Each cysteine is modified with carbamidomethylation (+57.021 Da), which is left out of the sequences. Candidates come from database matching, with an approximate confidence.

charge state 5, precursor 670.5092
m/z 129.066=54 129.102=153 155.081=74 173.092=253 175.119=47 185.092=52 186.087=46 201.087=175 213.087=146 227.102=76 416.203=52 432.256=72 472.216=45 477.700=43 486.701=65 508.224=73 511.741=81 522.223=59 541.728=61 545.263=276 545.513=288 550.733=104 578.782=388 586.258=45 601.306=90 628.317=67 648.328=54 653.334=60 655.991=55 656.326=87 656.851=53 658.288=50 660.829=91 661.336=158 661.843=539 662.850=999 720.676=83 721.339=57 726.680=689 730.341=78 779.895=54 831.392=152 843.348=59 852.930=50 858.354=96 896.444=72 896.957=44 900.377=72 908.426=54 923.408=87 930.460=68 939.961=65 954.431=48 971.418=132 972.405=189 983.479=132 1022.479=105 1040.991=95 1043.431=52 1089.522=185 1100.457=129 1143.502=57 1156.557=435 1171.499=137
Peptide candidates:
1. AEGEREGEGGAGAPDSSSFSSKVPEVTESHTTR, 99%
Mods: none; Elemental formula: C136H214N42O57; Monoisotopic mass: 3347.5138 Da; Mass error: -1.2 ppm; From protein: Microtubule-associated protein 1A (Map1a, Q9QYR6); Protein positions: 1883-1915; Species: Mus musculus; Order not shown by the fragments: A1-E2, G3-E8, F19-K22, P24-E25, S29-T32
Identified fragments:
ion	m/z
y1	175.119
y5	601.306
y6	730.341
y7	831.392
y7++	416.203
y8	930.460
y10	1156.557
y10++	578.782
y11++	628.317
y15++	852.930
y16++	896.444
y17++	939.961
y18++	983.479
y18+++	655.991
y19++	1040.991
y20++	1089.522
y20+++	726.680
b2	201.087
b8	858.354
b10	972.405
b10++	486.701
b11	1043.431
b11++	522.223
b12	1100.457
b12++	550.733
b13	1171.499
b13++	586.258
b10-H2O++	477.700
b12-H2O++	541.728
a2	173.092
a13	1143.502
int. GA	129.066
int. PD-CO	185.092
int. GGA	186.087
int. PD	213.087
int. PE	227.102
int. EGER	472.216
y18+++ M+1	656.326

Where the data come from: The study covers Homo sapiens and Mus musculus. Sample conditions: strain: C57BL/6; material: cerebellum; genotype: Sacs knockout; extract: whole tissue lysate (8 M urea); method: Orbitrap Exploris 480. The proteins were cleaved with trypsin. Fragmentation method: HCD.